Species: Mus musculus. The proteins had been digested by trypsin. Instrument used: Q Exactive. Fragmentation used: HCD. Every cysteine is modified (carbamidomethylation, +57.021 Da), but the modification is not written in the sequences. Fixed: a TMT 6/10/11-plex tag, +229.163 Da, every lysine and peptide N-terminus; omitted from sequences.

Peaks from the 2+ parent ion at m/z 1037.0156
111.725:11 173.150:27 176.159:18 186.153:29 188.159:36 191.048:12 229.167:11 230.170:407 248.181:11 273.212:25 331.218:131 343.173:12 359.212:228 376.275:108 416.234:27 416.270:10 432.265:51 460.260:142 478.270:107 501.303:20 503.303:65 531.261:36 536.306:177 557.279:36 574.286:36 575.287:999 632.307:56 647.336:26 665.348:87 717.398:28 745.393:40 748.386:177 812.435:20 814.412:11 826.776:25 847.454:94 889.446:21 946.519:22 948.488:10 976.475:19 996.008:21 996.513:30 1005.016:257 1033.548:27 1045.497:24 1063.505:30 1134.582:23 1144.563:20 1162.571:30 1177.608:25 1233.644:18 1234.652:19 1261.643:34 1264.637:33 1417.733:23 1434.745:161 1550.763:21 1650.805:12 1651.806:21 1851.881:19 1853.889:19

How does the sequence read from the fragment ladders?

The precursor is at m/z 1037.0156, its charge is 2+, and its neutral mass is 2072.017 Da.

y series from the C-terminal end, starting value H2O + H+ (19.018):
y1 376.275: +357.257 = K(+229.16)
y2 536.306: +160.031 = C(+57.02)
y3 665.348: +129.042 = E
Subtracting the last y ion from MH+: 1407.68 = an unread stretch

b ions: N-terminus first, starting mass one proton (1.007):
b1 359.212: +358.205 = E with the terminal +229.16
b2 460.260: +101.048 = T
b3 575.287: +115.027 = possibly D
b4 632.307: +57.020 = G
b5 745.393: +113.086 = L/I
b7 889.446: +144.053 = a gap (could be G + S, in either order)
b8 976.475: +87.029 = S
b9 1063.505: +87.030 = S
b10 1162.571: +99.066 = V
b11 1261.643: +99.072 = V

Given the precursor mass, the b ion at 1261.643 and the y ion at 665.348 break bonds that are 147.04 apart: M(+15.99)

Sequence with mass gaps: ET(115.027 Da)GL(144.053 Da)SSVVM(+15.99)ECK. Any L could be I.

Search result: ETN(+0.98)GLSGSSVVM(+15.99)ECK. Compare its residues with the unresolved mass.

N(+0.98) weighs 115.027, for the gap of 115.027.
SG weighs 144.053, for the gap of 144.053.
Calculated mass 2072.017 Da; observed 2072.017 Da.

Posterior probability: 99%
Peaks accounted for: {"y1": 376.275, "y2": 536.306, "y3": 665.348, "b1": 359.212, "b2": 460.260, "b3": 575.287, "b4": 632.307, "b5": 745.393, "b7": 889.446, "b8": 976.475, "b9": 1063.505, "b10": 1162.571, "b11": 1261.643, "y3-H2O": 647.336, "y4-CH4SO": 748.386, "y5-CH4SO": 847.454, "y6-CH4SO": 946.519, "y7-CH4SO": 1033.548, "y9-CH4SO": 1177.608, "y10-CH4SO": 1264.637, "y12-CH4SO": 1434.745, "b3-H2O": 557.279, "b6-H2O": 814.412, "b9-H2O": 1045.497, "b10-H2O": 1144.563, "a1": 331.218, "a2": 432.265, "a5": 717.398, "a8": 948.488, "a10": 1134.582, "a11": 1233.644, "p-CH4SO++": 1005.016, "intact tag": 230.170, "a11 M+1": 1234.652}